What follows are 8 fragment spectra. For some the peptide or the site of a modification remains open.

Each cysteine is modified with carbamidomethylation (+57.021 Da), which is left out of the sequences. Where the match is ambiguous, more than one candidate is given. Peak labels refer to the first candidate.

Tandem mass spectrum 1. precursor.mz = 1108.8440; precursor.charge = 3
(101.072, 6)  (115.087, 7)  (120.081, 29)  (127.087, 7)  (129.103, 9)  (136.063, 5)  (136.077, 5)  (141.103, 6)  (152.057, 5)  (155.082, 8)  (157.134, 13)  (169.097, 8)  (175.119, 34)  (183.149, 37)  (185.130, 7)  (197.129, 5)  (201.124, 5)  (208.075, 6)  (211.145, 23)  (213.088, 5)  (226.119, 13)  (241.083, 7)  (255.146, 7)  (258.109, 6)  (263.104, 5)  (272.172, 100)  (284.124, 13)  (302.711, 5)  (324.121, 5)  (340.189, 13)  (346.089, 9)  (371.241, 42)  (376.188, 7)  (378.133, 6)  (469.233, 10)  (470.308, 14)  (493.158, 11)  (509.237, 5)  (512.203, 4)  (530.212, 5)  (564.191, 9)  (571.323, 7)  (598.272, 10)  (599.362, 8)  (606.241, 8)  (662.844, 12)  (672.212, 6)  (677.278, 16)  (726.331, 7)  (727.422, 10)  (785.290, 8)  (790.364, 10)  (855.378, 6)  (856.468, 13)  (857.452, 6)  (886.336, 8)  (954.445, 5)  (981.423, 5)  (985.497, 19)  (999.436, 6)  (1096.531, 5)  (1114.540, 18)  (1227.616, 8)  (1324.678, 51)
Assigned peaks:
175.12 → y1+ +R
272.17 → y2+ +P
371.24 → y3+ +V
470.31 → y4+ +V
599.36 → y5+ +E
727.42 → y6+ +Q
985.50 → y8+ +EE
1114.54 → y9+ +E
1227.62 → y10+ +L
1324.68 → y11+ +P
662.84 → y11++
185.13 → b2+ +AI
530.21 → b5+ +DDD
677.28 → b6+ +F
790.36 → b7+ +I
255.15 → y2-NH3+
1096.53 → y9-H2O+
954.45 → y16-NH3++
512.20 → b5-H2O+
157.13 → a2+
183.15 → int IP-CO
197.13 → int VP
201.12 → int IS
211.15 → int IP
258.11 → int EQ
263.10 → int DF
340.19 → int PLE
346.09 → int DDD
376.19 → int DFI
378.13 → int DDF
469.23 → int PLEE
493.16 → int DDDF
598.27 → int PLEEE
726.33 → int PLEEEQ
101.07 → imm Q
120.08 → imm F
Candidates: {"AIDDDFILT(ph)ISDNEEDIPLEEEQEVVPR isolated at M+1": 0.60, "AIDDDFILTIS(ph)DNEEDIPLEEEQEVVPR isolated at M+1": 0.35}

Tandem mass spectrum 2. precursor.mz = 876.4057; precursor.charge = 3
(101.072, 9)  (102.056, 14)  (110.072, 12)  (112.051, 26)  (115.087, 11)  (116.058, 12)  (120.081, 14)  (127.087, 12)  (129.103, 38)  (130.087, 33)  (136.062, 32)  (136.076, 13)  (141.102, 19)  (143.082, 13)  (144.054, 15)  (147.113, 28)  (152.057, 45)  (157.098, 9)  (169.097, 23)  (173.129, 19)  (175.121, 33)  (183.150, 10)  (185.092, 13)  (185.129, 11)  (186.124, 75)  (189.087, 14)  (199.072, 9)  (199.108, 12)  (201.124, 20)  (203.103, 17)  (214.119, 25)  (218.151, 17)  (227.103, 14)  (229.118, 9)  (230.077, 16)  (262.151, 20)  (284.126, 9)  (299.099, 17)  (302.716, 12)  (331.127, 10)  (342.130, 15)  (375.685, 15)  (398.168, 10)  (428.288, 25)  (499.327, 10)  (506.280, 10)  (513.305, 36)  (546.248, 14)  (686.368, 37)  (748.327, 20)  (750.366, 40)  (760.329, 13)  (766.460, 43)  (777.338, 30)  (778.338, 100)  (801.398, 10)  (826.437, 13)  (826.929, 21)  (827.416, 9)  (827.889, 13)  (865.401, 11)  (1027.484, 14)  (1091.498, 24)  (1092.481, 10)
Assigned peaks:
147.11 → y1+ +K
513.31 → y5+
766.46 → y7+ +PR
506.28 → y10++ +GST
203.10 → b2+ +TT
129.10 → y1-H2O+
130.09 → y1-NH3+
185.09 → b2-H2O+
Candidates: {"TTNDSVLTDTGDDLS(ph)GSTPRPPATK isolated at M+1": 0.20, "TTNDSVLTDTGDDLSGST(ph)PRPPATK isolated at M+1": 0.15, "TTNDS(ph)VLTDTGDDLSGSTPRPPATK isolated at M+1": 0.10, "another sequence or form": 0.55}

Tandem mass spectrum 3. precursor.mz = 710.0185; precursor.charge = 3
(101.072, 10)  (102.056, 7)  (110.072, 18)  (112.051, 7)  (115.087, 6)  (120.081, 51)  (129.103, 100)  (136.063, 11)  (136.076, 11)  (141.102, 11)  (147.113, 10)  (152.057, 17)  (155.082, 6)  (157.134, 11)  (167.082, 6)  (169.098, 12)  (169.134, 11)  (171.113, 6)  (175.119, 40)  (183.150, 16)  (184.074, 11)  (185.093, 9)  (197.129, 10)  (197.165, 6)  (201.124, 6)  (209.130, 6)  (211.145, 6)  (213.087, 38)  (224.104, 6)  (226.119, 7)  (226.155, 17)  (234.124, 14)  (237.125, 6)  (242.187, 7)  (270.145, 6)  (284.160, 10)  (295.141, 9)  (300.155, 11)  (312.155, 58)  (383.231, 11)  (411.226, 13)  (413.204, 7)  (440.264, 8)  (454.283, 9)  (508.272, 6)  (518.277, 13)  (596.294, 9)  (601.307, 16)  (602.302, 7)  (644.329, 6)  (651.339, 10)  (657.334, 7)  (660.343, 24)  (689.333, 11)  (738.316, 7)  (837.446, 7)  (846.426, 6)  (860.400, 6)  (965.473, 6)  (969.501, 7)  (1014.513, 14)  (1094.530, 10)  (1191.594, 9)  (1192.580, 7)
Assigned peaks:
175.12 → y1+ +R
518.28 → y4+ +PM(ox)V
738.32 → y13++
242.19 → b2+ +KL
644.33 → y6-H3PO4+
965.47 → y9-H3PO4+
689.33 → y13-H3PO4++
102.06 → imm E
110.07 → imm H
Candidates: {"KLPDVVPVSEPSHGS(ph)PM(ox)VR isolated at M+1": 0.40, "KLPDVVPVSEPS(ph)HGSPM(ox)VR isolated at M+1": 0.10, "another sequence or form": 0.50}

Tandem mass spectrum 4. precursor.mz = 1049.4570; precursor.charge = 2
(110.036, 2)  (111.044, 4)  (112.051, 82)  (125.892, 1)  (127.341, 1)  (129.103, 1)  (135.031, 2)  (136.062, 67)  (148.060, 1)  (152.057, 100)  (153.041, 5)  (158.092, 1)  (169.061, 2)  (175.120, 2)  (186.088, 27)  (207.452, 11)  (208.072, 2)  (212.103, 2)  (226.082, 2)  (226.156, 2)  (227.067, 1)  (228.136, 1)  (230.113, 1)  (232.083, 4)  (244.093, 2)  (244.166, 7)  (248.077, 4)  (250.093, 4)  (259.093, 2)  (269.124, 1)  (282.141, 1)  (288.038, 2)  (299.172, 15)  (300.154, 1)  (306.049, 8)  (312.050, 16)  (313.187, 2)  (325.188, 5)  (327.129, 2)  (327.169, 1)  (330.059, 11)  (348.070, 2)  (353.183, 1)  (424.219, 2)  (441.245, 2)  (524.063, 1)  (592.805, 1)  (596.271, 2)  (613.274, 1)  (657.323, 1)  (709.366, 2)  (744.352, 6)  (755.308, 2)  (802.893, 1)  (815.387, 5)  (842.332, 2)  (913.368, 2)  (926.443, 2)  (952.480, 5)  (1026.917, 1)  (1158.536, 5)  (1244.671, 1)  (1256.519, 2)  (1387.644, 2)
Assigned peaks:
244.17 → y2+ +PK
842.33 → y7+
913.37 → y8+ +A
1256.52 → y11+ +SQQ
186.09 → b2+ +AN
299.17 → b3+ +L
129.10 → y1-H2O+
226.16 → y2-H2O+
313.19 → y3-H3PO4+
441.25 → y4-H3PO4+
657.32 → y6-H3PO4+
744.35 → y7-H3PO4+
815.39 → y8-H3PO4+
1158.54 → y11-H3PO4+
1387.64 → y13-H3PO4+
169.06 → b2-NH3+
353.18 → b4-NH3+
596.27 → b7-NH3+
158.09 → a2+
Candidates: {"ANLADGATQSQQASSEQS(ph)PK": 0.95}

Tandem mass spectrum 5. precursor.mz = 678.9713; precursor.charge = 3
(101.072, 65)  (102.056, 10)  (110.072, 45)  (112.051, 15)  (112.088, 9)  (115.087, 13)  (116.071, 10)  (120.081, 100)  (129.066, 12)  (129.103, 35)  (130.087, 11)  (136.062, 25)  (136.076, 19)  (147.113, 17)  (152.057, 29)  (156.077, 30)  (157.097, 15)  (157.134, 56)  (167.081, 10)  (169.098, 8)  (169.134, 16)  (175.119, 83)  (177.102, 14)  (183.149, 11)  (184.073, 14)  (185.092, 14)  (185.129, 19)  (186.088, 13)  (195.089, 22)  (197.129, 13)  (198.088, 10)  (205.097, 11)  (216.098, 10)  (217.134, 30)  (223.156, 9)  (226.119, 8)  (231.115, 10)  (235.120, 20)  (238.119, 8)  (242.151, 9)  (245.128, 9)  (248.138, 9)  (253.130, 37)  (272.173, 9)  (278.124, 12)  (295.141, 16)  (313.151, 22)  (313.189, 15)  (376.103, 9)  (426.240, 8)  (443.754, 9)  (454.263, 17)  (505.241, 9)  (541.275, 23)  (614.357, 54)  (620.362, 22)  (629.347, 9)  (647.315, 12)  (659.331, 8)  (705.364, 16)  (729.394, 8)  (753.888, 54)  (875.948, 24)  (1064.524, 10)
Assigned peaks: no assignments
Candidates: no reliable match

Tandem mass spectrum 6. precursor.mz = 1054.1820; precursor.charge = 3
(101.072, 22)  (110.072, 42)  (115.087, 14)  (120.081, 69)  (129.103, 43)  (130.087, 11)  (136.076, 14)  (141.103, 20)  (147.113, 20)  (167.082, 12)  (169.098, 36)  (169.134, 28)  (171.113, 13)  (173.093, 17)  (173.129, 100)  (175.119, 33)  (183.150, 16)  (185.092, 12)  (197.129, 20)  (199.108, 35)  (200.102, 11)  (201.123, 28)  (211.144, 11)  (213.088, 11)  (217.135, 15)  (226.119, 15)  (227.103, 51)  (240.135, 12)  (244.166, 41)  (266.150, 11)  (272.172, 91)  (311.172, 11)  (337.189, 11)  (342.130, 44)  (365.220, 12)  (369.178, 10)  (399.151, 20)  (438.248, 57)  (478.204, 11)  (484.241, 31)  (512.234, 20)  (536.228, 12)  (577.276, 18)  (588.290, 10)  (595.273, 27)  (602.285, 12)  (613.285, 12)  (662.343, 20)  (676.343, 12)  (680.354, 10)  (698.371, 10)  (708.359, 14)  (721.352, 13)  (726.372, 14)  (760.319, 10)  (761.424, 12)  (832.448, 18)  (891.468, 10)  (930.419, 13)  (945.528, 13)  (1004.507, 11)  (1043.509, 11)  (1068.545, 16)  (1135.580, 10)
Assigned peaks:
175.12 → y1+ +R
272.17 → y2+ +P
536.23 → y4+ +PS(ph)
760.32 → y6+ +SH
930.42 → y8+ +AV
1043.51 → y9+ +I
201.12 → b2+ +TV
438.25 → y4-H3PO4+
662.34 → y6-H3PO4+
832.45 → y8-H3PO4+
945.53 → y9-H3PO4+
1068.55 → y20-H3PO4++
173.13 → a2+
342.13 → int PED
399.15 → int PEDG
478.20 → int PENH
512.23 → int PEDGL
577.28 → int PENHV
613.29 → int PEDGLT
676.34 → int PENHVV
110.07 → imm H
Candidates: {"TVPEDGLTLPENHVVATEDVIAVSHPS(ph)PR isolated at M+1": 0.90}

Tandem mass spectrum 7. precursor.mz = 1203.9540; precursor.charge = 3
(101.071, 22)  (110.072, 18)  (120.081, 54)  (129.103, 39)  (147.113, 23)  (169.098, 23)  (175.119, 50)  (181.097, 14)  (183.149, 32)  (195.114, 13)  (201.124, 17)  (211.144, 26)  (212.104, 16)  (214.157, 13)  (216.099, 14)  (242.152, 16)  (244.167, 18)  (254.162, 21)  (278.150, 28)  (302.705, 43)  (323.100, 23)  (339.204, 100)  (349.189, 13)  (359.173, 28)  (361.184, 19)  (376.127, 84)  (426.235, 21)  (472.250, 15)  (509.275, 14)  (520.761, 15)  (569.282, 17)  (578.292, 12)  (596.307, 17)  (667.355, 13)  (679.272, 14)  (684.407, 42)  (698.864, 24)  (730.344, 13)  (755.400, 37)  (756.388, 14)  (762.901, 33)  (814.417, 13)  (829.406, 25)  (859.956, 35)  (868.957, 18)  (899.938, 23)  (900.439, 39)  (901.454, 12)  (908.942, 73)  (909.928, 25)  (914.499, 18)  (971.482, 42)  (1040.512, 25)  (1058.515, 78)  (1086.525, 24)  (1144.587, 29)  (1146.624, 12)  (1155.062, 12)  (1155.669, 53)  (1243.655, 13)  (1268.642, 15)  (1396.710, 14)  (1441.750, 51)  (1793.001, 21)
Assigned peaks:
175.12 → y1+ +R
361.18 → y3+ +GE
181.10 → y3++
684.41 → y6+ +PLL
914.50 → y8+ +TE
1144.59 → y10+ +TE
1243.66 → y11+ +V
1441.75 → y13+ +PT
908.94 → y16++ +PPT(ph)
472.25 → b4+
730.34 → b6+ +EE
829.41 → b7+ +V
900.44 → b8+ +A
971.48 → b9+ +A
1058.52 → b10+ +S
578.29 → b11++ +P
1268.64 → b12+ +I
1396.71 → b13+ +Q
698.86 → b13++
755.40 → b14++ +I
1793.00 → b17+ +VIA
762.90 → y14-H3PO4++
859.96 → y16-H3PO4++
899.94 → y16-H2O++
1040.51 → b10-H2O+
520.76 → b10-H2O++
569.28 → b11-H2O++
169.10 → int AP
183.15 → int PI-CO
195.11 → int PP
201.12 → int IS
211.14 → int PI
214.16 → int IQ-CO
242.15 → int IQ
339.20 → int PIQ
376.13 → int PPT(ph)
426.24 → int SPIQ
101.07 → imm Q
Candidates: {"RISDEEVAASPIQIVIAPPT(ph)PTVTETEPLLGER isolated at M+1": 0.98}

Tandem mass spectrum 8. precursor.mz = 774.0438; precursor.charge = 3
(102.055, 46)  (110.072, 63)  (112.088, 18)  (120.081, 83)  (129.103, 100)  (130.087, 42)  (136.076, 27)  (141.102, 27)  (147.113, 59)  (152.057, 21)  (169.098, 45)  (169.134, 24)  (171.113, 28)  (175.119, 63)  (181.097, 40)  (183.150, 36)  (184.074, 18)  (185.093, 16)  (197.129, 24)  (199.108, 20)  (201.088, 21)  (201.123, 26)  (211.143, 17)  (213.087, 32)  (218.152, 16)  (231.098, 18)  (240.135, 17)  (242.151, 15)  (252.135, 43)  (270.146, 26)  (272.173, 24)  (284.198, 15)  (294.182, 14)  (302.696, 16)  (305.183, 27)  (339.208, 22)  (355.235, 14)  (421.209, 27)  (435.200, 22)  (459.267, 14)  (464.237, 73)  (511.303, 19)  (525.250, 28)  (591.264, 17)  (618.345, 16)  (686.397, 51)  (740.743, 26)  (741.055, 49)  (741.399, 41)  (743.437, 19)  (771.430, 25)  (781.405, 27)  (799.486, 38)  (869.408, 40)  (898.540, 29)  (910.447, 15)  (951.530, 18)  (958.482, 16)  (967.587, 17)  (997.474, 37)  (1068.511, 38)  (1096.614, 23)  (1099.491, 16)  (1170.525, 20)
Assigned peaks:
175.12 → y1+ +R
272.17 → y2+ +P
618.35 → y5+ +FQA
781.41 → y6+ +Y
910.45 → y7+ +E
997.47 → y8+ +S
1068.51 → y9+ +A
869.41 → b7+
435.20 → b7++
464.24 → b4-H3PO4+
771.43 → b7-H3PO4+
525.25 → b9-H2O++
741.06 → precursor-H3PO4+++
252.14 → int PTA-H2O
270.15 → int PTA
102.06 → imm E
110.07 → imm H
112.09 → imm R-NH3
120.08 → imm F
136.08 → imm Y
Candidates: {"RTHS(ph)PPIPTAIASEYFQAPR isolated at M+1": 0.80, "RT(ph)HSPPIPTAIASEYFQAPR isolated at M+1": 0.10}

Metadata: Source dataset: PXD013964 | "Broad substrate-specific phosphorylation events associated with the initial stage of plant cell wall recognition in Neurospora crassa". The sample analysed here came from Neurospora crassa. Protein digestion was performed with trypsin. Measurements were performed with Q Exactive as the instrument.